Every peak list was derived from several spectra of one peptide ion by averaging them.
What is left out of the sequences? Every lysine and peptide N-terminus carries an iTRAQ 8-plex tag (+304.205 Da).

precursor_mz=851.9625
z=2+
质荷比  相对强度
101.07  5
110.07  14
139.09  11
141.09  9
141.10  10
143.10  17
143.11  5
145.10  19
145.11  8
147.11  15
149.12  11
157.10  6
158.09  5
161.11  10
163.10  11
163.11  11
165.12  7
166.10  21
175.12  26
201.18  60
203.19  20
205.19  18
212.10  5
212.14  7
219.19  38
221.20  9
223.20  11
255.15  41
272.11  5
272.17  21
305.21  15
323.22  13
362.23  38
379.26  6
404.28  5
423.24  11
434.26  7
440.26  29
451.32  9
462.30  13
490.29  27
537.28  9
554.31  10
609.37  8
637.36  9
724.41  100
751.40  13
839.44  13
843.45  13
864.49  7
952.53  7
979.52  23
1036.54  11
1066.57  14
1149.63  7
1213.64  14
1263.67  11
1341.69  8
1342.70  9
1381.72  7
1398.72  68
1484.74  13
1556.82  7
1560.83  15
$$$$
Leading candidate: GQFNLDGINPAPR - high
Mods: only the fixed ones
Chemical formula: C68[13C]7H119N22[15N]O22
Calculated monoisotopic mass: 1701.9105 Da
Matched intensity: 51%
Bonds covered: 11 of 12
Protein match: Chaperone protein DnaK (dnaK, P0A6Y8)
Organism: Escherichia coli
Ion assignments:
175.12  y1
272.17  y2
440.26  y4
554.31  y5
724.41  y7
839.44  y8
952.53  y9
1066.57  y10
1213.64  y11
1341.69  y12
362.23  b1
490.29  b2
637.36  b3
751.40  b4
864.49  b5
979.52  b6
1036.54  b7
1149.63  b8
1263.67  b9
158.09  y1-NH3
255.15  y2-NH3
423.24  y4-NH3
537.28  y5-NH3
1342.70  b10-H2O
462.30  a2
609.37  a3
843.45  parent-NH3++
212.10  internal NP
101.07  Imm-Q
305.21  tag ion

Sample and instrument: This one is from Escherichia coli. Ions fragmented via HCD.